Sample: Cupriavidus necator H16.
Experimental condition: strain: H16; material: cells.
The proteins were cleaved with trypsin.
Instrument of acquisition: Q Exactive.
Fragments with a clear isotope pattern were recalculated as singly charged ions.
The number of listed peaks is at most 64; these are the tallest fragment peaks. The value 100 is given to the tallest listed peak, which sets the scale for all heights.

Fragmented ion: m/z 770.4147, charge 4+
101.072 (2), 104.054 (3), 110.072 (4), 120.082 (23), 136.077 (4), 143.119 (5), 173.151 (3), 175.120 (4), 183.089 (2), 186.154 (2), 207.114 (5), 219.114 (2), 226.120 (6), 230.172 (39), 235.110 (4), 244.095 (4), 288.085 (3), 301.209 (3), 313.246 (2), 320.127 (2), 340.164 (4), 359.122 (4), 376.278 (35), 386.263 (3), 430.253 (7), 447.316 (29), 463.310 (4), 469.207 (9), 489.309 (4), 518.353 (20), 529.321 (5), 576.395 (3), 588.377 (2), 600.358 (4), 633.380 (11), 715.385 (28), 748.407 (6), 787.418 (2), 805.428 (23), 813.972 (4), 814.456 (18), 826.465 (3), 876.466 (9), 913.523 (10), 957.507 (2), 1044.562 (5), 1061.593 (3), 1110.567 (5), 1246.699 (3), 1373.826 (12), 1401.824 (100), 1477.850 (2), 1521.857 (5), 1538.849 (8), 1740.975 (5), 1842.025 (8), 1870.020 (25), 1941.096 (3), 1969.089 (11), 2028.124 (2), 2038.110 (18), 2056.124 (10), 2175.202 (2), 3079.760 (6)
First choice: [+229.1629]-AEVADVVMK[+229.1629]PQNEVSFAGDDAAK[+229.1629]
Assignment confidence: 99%
Runners-up: -
Mods: a TMT 6/10/11-plex tag on the N-terminus, a TMT 6/10/11-plex tag on K9 and a TMT 6/10/11-plex tag on K23 | Chemical formula: C126[13C]12H223N30[15N]3O43S | Bond coverage: 21 of 22 | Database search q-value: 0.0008 | Protein's organism: Cupriavidus necator | Precursor neutral mass: 3077.630 Da | Residues whose order the peaks leave open: P10-Q11
Matched peaks: 101.072 [imm. Q] | 104.054 [imm. M] | 120.082 [imm. F] | 207.114 [int SF-CO] | 219.114 [int FA] | 226.120 [int PQ] | 230.172 [tag ion] | 235.110 [int SF] | 244.095 [int NE] | 288.085 [int GDD] | 301.209 [b1] | 340.164 [int PQN] | 359.122 [int AGDD] | 376.278 [y1] | 430.253 [b2] | 447.316 [y2] | 469.207 [int PQNE] | 489.309 [int MK[+229.1629]] | 518.353 [y3] | 529.321 [b3] | 588.377 [int VMK[+229.1629]] | 600.358 [b4] | 633.380 [y4] | 715.385 [b5] | 748.407 [y5] | 787.418 [y6-H2O] | 805.428 [y6] | 813.972 [b11(2+)] | 814.456 [b6] | 876.466 [y7] | 913.523 [b7] | 1044.562 [b8] | 1110.567 [y9] | 1373.826 [a9] | 1401.824 [b9] | 1740.975 [b12] | 1842.025 [a13] | 1870.020 [b13] | 1941.096 [a14] | 1969.089 [b14] | 2028.124 [a15] | 2038.110 [b15-H2O] | 2056.124 [b15]